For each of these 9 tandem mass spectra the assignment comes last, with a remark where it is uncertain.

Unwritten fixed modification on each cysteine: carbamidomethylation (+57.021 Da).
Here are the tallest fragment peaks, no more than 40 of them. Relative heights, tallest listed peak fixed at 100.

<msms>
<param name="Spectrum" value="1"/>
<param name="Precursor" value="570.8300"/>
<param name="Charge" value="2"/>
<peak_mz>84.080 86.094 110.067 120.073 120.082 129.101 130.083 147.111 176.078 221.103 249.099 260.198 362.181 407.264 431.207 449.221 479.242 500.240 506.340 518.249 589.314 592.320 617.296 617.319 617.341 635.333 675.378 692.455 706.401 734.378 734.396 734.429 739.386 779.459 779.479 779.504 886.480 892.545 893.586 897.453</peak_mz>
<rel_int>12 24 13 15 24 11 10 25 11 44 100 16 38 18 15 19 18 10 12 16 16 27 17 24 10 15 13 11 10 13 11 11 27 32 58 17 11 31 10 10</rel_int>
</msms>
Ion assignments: 147.11: y(1); 260.20: y(2); 407.26: y(3); 506.34: y(4); 779.46: y(7); 892.55: y(8); 249.10: b(2); 362.18: b(3); 449.22: b(4); 734.38: b(7); 129.10: y(1)-H2O; 431.21: b(4)-H2O; 617.30: b(6)-H2O; 221.10: a(2); 84.08: immonium K-NH3; 86.09: immonium L/I; 120.08: immonium F
Best hit: [Gln->pyro-Glu]-QHLSSVVFIK (99%)

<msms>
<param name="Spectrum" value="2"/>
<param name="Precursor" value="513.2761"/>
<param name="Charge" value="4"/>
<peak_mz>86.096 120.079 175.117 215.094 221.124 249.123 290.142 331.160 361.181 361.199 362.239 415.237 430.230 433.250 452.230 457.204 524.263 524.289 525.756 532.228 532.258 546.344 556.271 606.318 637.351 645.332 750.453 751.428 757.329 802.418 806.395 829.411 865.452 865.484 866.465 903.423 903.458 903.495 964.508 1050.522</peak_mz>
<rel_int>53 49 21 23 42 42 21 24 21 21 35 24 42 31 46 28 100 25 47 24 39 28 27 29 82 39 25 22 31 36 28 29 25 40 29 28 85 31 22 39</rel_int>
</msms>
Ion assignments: 362.24: y(3); 606.32: y(5); 806.40: y(7); 903.46: y(8); 452.23: y(8)²⁺; 1050.52: y(9); 525.76: y(9)²⁺; 249.12: b(2); 433.25: b(4); 546.34: b(5); 415.24: b(4)-H2O; 221.12: a(2); 86.10: immonium L/I; 120.08: immonium F
Best hit: TFLALINQVFPAEEDSKK (90%)

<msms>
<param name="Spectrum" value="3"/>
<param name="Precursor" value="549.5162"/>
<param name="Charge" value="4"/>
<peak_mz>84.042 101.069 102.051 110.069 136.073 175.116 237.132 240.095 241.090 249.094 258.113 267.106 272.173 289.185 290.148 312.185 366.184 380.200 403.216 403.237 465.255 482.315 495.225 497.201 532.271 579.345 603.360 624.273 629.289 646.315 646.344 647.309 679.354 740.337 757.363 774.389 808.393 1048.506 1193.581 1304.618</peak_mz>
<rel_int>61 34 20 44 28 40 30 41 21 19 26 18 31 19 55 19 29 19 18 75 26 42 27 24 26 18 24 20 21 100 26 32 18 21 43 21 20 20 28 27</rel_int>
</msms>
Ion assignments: 175.12: y(1); 290.15: y(2); 403.24: y(3); 532.27: y(4); 646.32: y(5); 774.39: y(6); 258.11: b(2); 629.29: y(5)-NH3; 757.36: y(6)-NH3; 740.34: y(12)-NH3²⁺; 240.10: b(2)-H2O; 497.20: b(4)-H2O; 495.23: internal EHID; 110.07: immonium H
Best hit: EQQEAIEHIDEVQNEIDR (90%)

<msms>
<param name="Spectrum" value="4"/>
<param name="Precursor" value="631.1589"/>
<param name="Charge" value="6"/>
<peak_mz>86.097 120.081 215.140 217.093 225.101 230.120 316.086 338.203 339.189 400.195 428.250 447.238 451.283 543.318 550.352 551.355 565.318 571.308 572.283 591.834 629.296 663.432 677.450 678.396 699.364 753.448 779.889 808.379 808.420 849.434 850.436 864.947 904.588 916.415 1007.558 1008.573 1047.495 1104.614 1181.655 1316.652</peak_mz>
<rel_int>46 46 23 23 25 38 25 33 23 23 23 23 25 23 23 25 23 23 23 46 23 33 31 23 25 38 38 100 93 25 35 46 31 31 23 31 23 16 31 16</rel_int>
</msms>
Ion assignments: 753.45: y(6); 1181.66: y(10); 779.89: y(13)²⁺; 864.95: y(15)²⁺; 215.14: b(2); 1047.50: b(10); 86.10: immonium L/I; 120.08: immonium F
Best hit: LTCNDTSAALLISHIVQSEIGDFDEALDREHLAK (60%) / another sequence or form (40%)

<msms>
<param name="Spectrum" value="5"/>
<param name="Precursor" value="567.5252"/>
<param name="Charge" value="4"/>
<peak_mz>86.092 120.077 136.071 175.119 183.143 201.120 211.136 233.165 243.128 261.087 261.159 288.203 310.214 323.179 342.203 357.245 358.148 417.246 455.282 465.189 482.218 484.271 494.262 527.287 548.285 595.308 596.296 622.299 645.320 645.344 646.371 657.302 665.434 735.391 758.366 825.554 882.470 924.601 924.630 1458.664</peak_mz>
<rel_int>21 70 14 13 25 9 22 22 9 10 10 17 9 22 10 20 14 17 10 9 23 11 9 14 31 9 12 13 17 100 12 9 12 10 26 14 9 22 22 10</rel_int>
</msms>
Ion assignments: 175.12: y(1); 288.20: y(2); 417.25: y(3); 548.29: y(4); 645.34: y(5); 261.16: b(2); 1458.66: b(12)-NH3; 233.17: a(2)
Best hit: FLEQVHQLYDDSFPMEIR (90%)

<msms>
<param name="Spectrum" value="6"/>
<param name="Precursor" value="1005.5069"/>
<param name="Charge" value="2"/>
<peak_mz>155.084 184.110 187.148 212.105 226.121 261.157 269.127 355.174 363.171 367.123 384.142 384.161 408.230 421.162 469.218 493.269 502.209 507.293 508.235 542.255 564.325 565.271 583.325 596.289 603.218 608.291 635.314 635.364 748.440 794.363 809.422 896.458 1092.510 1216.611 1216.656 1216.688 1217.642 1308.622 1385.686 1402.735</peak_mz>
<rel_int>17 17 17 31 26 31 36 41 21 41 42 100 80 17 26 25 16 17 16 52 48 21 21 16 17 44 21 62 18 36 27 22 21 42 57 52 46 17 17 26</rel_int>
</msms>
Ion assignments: 261.16: y(2); 408.23: y(3); 507.29: y(4); 564.33: y(5); 635.36: y(6); 748.44: y(7); 1216.61: y(11); 1402.74: y(12); 794.36: b(7); 1385.69: y(12)-NH3; 269.13: internal PNG
Best hit: [Gln->pyro-Glu]-QLPNGDWPQENIAGVFNK (90%)

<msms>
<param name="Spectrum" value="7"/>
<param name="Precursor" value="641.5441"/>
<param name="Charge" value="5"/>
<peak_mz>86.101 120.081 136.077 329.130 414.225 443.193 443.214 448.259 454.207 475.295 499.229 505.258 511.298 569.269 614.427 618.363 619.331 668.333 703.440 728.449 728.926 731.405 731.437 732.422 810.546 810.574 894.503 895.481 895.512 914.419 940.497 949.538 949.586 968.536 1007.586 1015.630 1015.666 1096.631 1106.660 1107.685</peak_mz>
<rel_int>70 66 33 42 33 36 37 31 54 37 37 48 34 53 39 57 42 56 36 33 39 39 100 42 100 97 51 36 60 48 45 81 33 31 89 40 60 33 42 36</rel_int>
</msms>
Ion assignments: 511.30: y(4); 949.54: y(8); 1096.63: y(9); 940.50: y(16)²⁺; 668.33: b(6); 120.08: immonium F; 136.08: immonium Y
Best hit: QDLDPVMDLLALYQGHLANFPDIIHVQK (60%) / another sequence or form (40%)

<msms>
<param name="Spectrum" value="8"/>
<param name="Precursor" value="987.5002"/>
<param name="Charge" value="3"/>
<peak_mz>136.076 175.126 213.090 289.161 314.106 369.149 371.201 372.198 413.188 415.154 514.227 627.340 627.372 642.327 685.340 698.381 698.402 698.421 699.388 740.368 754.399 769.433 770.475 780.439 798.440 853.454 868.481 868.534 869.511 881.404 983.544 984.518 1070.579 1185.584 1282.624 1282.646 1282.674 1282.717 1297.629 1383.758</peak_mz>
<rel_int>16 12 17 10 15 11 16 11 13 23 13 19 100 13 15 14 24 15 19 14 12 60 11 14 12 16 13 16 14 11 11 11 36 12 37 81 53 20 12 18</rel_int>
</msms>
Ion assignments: 289.16: y(2); 698.40: y(6); 769.43: y(7); 983.54: y(9); 1070.58: y(10); 1185.58: y(11); 1282.65: y(12); 685.34: b(6); 798.44: b(7); 984.52: b(9); 780.44: b(7)-H2O; 1297.63: b(12)-H2O; 136.08: immonium Y
Best hit: VSQQELLSVDESVYTPDSDVAAPQINR (90%)

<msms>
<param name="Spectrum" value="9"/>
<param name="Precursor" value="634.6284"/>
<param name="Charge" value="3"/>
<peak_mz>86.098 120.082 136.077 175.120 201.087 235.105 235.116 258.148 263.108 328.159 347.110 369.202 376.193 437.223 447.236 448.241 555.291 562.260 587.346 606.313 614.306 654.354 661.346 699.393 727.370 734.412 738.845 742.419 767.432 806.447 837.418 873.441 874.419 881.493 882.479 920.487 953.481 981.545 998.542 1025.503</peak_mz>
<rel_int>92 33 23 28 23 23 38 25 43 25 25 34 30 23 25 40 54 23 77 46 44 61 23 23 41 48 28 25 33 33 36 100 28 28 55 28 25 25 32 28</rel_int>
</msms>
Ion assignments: 175.12: y(1); 448.24: y(3); 661.35: y(5); 873.44: y(7); 437.22: y(7)²⁺; 263.11: b(2); 376.19: b(3); 447.24: b(4); 235.12: a(2); 86.10: immonium L/I; 120.08: immonium F
Best hit: DFIAFCSSTPDNVSWR (90%)

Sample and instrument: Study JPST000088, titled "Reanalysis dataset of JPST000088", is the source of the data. Sample from Homo sapiens. Raw data were re-searched with three search engines and a combined score under target-decoy FDR control. Runs are repeated analyses of the same fibroblast line, with no experimental groups. The peptides result from digestion with trypsin. The instrument used was TripleTOF 5600.